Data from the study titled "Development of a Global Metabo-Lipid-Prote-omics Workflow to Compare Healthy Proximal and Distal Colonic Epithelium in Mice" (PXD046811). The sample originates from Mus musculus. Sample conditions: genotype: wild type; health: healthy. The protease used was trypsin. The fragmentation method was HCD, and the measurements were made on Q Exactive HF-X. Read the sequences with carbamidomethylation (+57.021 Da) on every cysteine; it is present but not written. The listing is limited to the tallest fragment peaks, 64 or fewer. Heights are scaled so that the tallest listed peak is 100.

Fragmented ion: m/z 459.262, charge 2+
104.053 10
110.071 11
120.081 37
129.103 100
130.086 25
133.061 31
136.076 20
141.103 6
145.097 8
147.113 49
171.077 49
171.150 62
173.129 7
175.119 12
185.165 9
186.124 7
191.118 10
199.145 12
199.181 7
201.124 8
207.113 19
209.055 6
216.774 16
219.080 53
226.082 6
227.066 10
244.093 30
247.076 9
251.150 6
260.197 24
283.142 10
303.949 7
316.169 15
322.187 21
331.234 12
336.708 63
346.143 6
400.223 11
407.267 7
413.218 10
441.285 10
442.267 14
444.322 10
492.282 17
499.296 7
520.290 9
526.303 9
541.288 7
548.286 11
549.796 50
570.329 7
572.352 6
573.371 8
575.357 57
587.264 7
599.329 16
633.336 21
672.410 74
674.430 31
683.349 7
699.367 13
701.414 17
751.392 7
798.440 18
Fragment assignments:
147.113 y1
260.197 y2
331.234 y3
444.322 y4
575.357 y5
674.430 y6
244.093 b2
129.103 y1-H2O
130.086 y1-NH3
226.082 b2-H2O
227.066 b2-NH3
316.169 int. MLA
104.053 imm. M
Assignment: DQVMLALK [confident, 99%]
Modifications: none | Elemental formula: C40H72N10O12S | Explained intensity: 30% | Bonds covered: 6 of 7 | Source protein: Thyroid hormone receptor interactor 11 (Trip11, B2RY51) | Protein positions: 1544-1551 | Observed mass: 916.509 Da